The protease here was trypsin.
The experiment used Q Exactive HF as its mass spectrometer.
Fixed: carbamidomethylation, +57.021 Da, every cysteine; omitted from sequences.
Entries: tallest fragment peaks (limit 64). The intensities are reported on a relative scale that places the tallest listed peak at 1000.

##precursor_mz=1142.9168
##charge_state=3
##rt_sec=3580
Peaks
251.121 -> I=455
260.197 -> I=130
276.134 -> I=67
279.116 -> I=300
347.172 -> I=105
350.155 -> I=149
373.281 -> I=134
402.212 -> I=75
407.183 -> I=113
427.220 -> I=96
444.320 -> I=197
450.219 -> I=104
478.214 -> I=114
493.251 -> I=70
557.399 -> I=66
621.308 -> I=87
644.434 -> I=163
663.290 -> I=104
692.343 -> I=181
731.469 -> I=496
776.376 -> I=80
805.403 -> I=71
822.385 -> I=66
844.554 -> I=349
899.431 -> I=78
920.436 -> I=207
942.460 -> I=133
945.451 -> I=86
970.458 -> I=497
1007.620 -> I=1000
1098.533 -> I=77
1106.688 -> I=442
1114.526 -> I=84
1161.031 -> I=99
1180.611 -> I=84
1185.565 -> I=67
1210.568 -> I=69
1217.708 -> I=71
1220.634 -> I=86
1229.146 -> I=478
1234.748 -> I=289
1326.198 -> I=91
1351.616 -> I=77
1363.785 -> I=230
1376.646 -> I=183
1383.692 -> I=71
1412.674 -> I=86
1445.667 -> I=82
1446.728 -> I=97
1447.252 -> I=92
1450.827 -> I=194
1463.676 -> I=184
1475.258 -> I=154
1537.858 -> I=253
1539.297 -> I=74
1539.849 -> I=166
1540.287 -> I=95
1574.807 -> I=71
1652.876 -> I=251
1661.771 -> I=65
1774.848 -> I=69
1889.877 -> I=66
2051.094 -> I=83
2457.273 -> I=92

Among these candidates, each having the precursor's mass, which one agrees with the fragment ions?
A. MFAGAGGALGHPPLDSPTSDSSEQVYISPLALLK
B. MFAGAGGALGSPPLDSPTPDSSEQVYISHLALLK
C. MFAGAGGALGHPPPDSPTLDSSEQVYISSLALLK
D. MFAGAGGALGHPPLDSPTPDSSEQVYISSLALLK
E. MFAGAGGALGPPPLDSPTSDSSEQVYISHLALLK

C fits best. In terms of matched b and y ions, the counts are 19 for A, 17 for B, 38 for C, 34 for D and 15 for E.

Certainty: 0.99
Identified fragments:
1007.620 → y9
970.458 → b11
731.469 → y7
1229.146 → y23²⁺
251.121 → a2
1106.688 → y10
844.554 → y8
279.116 → b2
1234.748 → y11
1537.858 → y14
1652.876 → y15
1363.785 → y12
444.320 → y4
1450.827 → y13
1463.676 → b16
1376.646 → b15
644.434 → y6
1475.258 → y29²⁺
350.155 → b3
373.281 → y3
942.460 → a11
260.197 → y2
478.214 → b5
407.183 → b4
347.172 → int(FAGA)
450.219 → a5
663.290 → b8
1161.031 → b24²⁺
1446.728 → y28²⁺
427.220 → int(PTLD)
2457.273 → y23
1326.198 → y25²⁺
945.451 → b20²⁺
1220.634 → y23-NH3²⁺
1180.611 → y22²⁺
2051.094 → y19
1445.667 → b16-H2O
776.376 → b9
1539.297 → y31²⁺
1217.708 → y11-NH3
1574.807 → y32²⁺
1774.848 → b19
1210.568 → b25²⁺
276.134 → int(FAG)
557.399 → y5
822.385 → b18-H2O²⁺
1889.877 → b20
1661.771 → b18